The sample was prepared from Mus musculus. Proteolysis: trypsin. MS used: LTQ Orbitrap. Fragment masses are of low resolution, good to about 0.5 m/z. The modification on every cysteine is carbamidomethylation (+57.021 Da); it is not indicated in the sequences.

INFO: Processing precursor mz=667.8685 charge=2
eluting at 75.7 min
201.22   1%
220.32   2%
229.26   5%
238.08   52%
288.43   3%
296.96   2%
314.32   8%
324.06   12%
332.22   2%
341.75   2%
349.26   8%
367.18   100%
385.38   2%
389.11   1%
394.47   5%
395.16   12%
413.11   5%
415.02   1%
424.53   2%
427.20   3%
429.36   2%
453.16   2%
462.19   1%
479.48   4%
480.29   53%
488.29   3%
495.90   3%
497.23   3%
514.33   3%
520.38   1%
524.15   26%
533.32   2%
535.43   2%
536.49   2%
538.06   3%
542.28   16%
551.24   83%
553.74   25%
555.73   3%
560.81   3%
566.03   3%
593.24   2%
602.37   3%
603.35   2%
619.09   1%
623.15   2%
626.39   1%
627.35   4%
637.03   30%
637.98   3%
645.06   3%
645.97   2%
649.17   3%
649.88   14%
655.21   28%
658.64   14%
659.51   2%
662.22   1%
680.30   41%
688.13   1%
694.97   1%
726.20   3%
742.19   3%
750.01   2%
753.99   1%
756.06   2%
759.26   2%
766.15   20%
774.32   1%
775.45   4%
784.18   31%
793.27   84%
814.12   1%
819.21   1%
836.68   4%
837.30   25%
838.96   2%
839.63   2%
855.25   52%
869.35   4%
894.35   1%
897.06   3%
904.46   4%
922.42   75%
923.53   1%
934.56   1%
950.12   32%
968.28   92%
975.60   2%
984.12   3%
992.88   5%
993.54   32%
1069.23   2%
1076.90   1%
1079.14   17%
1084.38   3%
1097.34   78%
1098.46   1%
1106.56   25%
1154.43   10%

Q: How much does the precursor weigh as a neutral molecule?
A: Taking the proton mass 1.00728 off the m/z and then multiplying by 2 gives 1333.722 Da.

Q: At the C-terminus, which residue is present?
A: Residue: arginine (R).

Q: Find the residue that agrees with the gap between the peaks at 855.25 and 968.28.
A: They sit 113.03 apart, and that matches leucine or isoleucine (L/I) (residue mass 113.08).

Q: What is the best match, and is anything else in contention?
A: EVLAELEALEGR(+6.02)
Confidence: 0.99

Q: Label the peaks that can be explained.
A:
y(2) 238.08
y(3) 367.18
y(4) 480.29
y(5) 551.24
y(6) 680.30
y(7) 793.27
y(8) 922.42
y(9) 993.54
y(9) 2+ 497.23
y(10) 1106.56
y(10) 2+ 553.74
b(4) 413.11
b(5) 542.28
b(6) 655.21
b(7) 784.18
b(8) 855.25
b(9) 968.28
b(10) 1097.34
b(11) 1154.43
y(3)-H2O 349.26
y(5)-H2O 533.32
y(7)-H2O 775.45
y(8)-H2O 904.46
b(3)-H2O 324.06
b(4)-H2O 395.16
b(5)-H2O 524.15
b(7)-H2O 766.15
b(8)-H2O 837.30
a(5) 514.33
a(6) 627.35
precursor-H2O 2+ 658.64
y(8) isotope 923.53
b(10) isotope 1098.46

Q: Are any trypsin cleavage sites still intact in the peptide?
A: The peptide contains none.